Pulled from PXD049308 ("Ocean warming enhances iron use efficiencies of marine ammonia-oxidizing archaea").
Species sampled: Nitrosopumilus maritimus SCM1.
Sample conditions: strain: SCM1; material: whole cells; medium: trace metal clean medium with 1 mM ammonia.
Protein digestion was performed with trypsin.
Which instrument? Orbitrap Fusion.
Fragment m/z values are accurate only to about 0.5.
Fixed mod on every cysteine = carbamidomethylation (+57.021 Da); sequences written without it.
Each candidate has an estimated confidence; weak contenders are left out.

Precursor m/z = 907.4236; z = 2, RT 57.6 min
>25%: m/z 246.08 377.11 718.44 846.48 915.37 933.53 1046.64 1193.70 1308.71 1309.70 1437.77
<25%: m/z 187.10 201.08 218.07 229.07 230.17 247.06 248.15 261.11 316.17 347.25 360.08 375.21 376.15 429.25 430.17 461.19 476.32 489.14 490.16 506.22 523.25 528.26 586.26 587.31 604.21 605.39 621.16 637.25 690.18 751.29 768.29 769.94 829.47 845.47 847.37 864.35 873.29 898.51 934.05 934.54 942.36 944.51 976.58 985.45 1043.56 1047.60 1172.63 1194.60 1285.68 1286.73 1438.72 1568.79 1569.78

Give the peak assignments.
- y2 +TK, 248.15
- y3 +V, 347.25
- y4 +E, 476.32
- y5 +E, 605.39
- y6 +L, 718.44
- y7 +Q, 846.48
- y8 +S, 933.53
- y9 +L, 1046.64
- y10 +F, 1193.70
- y11 +D, 1308.71
- y12 +E, 1437.77
- y13 +M, 1568.79
- b2 +MN, 246.08
- b3 +M, 377.11
- b4 +E, 506.22
- b5 +D, 621.16
- b6 +F, 768.29
- y5-H2O, 587.31
- y7-NH3, 829.47
- b2-NH3, 229.07
- b3-NH3, 360.08
- b4-NH3, 489.14
- b5-NH3, 604.21
- b6-NH3, 751.29
- b7-NH3, 864.35
- a2, 218.07
- precursor-H2O++, 898.51
- y7 M+1, 847.37
- y9 M+1, 1047.60
- y10 M+1, 1194.60
- y11 M+1, 1309.70
- y12 M+1, 1438.72
- y13 M+1, 1569.78

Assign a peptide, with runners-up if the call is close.
MNMEDFLSQLEEVTK (very high, 99%)

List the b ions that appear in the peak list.
b2, b3, b4, b5 and b6.

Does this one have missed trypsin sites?
No.

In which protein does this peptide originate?
Signal recognition particle 54 kDa protein (srp54, A9A214), residues 325 to 339.

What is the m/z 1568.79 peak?
The peak at m/z 1568.79 belongs to y13, i.e. the last 13 residues (MEDFLSQLEEVTK), charge 1+.